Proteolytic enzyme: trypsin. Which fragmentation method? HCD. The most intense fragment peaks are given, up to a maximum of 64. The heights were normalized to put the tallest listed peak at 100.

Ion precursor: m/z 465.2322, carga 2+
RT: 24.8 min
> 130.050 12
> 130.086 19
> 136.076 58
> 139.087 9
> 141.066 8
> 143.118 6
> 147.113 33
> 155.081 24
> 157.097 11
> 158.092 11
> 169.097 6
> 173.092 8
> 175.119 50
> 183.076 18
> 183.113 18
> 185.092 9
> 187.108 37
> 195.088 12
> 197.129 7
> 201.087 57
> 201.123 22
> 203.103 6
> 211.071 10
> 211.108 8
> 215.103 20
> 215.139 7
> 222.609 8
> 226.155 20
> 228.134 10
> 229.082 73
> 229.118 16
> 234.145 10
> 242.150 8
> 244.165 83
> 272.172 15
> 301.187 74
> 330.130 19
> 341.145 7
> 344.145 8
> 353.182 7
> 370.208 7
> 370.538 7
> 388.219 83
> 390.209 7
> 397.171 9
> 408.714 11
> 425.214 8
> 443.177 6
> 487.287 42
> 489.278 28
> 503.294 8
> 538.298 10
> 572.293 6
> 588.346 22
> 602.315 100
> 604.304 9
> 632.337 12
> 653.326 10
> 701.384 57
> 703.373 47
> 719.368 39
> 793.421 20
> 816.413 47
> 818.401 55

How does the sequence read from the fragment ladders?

Neutral precursor mass: 928.450 Da, from m/z 465.2322 at charge 2+.

Beginning at water plus a proton (19.018), read the y ions from the C-terminus:
y1 147.113: +128.095 = K
y2 244.165: +97.052 = P
y3 301.187: +57.022 = G
y4 388.219: +87.032 = S
y5 487.287: +99.068 = V
y6 602.315: +115.028 = D
y7 701.384: +99.069 = V
y8 816.413: +115.029 = D
Delta mass, final y ion to intact peptide (MH+): 113.04 = A with the terminal +42.01

The b-ion series, read from the N-terminus, with a start of 1.007 (one proton):
b2 229.082: +228.075 = possibly M + P, or N + N (order not shown)
b4 443.177: +214.095 = possibly D + V (order not shown)

(ac)-ADVDVSGPK matches; calculated mass 928.450 Da.

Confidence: 0.99
Peak identities: 147.113 y1, 244.165 y2, 301.187 y3, 388.219 y4, 487.287 y5, 602.315 y6, 701.384 y7, 816.413 y8, 229.082 b2, 443.177 b4, 130.086 y1-NH3, 226.155 y2-H2O, 370.208 y4-H2O, 211.071 b2-H2O, 201.087 a2, 155.081 internal GP, 169.097 internal VS-H2O, 187.108 internal VS, 215.103 internal DV, 330.130 internal DVD